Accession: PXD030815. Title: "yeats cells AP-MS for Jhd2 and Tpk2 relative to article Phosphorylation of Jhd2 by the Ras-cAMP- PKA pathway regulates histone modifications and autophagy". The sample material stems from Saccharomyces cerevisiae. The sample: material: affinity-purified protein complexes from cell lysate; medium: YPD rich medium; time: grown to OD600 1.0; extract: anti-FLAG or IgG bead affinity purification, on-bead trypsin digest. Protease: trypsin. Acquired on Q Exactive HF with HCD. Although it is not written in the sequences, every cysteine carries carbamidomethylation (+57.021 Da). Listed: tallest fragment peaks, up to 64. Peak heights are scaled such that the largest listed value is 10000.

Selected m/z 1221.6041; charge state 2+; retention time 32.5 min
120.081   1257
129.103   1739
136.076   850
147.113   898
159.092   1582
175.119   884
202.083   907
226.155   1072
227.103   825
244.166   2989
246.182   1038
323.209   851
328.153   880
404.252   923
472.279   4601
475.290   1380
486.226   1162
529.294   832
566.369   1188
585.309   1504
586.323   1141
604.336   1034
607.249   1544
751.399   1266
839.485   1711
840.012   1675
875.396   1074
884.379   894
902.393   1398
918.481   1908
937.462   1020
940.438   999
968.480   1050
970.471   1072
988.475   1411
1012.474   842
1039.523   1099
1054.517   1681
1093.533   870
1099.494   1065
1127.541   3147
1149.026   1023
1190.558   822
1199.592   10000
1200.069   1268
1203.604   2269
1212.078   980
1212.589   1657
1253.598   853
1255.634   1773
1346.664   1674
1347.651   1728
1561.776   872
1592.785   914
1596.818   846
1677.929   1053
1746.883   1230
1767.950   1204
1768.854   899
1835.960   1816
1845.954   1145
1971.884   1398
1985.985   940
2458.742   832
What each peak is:
m/z 147.113: y1 +K
m/z 244.166: y2 +P
m/z 1127.541: y9
m/z 1255.634: y10 +K
m/z 1835.960: y15
m/z 918.481: y15++
m/z 202.083: b2 +SN
m/z 607.249: b5 +YNQ
m/z 129.103: y1-H2O
m/z 226.155: y2-H2O
m/z 1012.474: y8-H2O
m/z 1212.589: parent-H2O++
m/z 136.076: immonium Y
m/z 159.092: immonium W
Likeliest peptide: SNYNQPQELIKPNWDEELPK
Confidence: strong, 90%
Formula: C109H164N28O36 | Monoisotopic mass: 2441.1863 Da | Mass error: +3.0 ppm | Share of listed intensity explained: 25% | Bonds covered: 6 of 19 | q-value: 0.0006 | Taxon: Saccharomyces cerevisiae | Measured neutral mass: 2441.194 Da | Residues the ladder does not order: S1-N2, Y3-Q5, P6-I10, P12-L18